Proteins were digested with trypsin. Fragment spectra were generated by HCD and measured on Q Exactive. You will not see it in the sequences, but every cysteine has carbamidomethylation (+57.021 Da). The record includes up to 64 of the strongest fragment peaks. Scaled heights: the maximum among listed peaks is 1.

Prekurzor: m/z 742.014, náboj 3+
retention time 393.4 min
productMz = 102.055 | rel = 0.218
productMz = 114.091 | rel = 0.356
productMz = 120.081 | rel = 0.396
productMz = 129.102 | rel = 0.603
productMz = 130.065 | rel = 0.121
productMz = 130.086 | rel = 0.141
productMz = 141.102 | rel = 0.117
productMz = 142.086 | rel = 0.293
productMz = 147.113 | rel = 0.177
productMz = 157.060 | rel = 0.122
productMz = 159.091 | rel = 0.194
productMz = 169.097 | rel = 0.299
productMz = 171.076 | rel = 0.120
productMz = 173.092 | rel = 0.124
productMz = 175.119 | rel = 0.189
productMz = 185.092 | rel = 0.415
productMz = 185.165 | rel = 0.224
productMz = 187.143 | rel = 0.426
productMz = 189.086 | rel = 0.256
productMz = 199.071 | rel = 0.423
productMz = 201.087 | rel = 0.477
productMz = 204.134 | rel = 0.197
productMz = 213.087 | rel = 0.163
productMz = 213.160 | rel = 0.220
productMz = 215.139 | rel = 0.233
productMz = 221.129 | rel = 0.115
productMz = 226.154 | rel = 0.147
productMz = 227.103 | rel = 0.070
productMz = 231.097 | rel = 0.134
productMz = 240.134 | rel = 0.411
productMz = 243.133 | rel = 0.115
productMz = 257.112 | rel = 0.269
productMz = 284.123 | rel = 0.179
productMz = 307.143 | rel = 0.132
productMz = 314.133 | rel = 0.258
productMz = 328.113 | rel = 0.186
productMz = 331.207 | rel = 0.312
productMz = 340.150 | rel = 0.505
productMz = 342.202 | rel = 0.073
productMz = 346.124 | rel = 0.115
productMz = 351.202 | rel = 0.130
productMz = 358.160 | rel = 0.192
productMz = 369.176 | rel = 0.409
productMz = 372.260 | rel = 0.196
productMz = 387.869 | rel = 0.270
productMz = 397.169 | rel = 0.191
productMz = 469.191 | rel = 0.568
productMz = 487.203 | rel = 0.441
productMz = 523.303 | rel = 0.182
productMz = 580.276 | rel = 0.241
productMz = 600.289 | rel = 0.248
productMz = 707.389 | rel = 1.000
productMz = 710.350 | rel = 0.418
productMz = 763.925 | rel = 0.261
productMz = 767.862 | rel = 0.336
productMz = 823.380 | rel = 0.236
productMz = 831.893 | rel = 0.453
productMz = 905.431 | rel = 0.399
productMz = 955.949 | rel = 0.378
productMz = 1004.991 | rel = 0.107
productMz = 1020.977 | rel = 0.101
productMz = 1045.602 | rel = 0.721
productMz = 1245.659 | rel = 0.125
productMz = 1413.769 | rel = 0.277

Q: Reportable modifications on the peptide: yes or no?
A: Yes, it has acetylation on the N-terminus.

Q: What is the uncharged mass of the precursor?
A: 2223.020 Da; that is (m/z − 1.00728) times 3.

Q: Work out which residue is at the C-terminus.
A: R, that is, arginine.

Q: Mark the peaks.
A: 831.893 is y14^2; 710.350 is y12^2; 185.092 is b2; 905.431 is y15^2; 120.081 is immonium F; 955.949 is y16^2; 767.862 is y13^2; 331.207 is y3; 314.133 is b3; 580.276 is y10^2; 823.380 is y14-17^2; 102.055 is immonium E; 397.169 is b4-18; 175.119 is y1

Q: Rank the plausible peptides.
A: [Acetyl]-AAETFQDFINQAEDRDGVR
Probability: 99%

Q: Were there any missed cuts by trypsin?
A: 1, C-terminal to R15.

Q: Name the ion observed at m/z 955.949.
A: The peak at m/z 955.949 belongs to y16^2, i.e. the last 16 residues (TFQDFINQAEDRDGVR), charge 2+.

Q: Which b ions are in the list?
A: b2 and b3.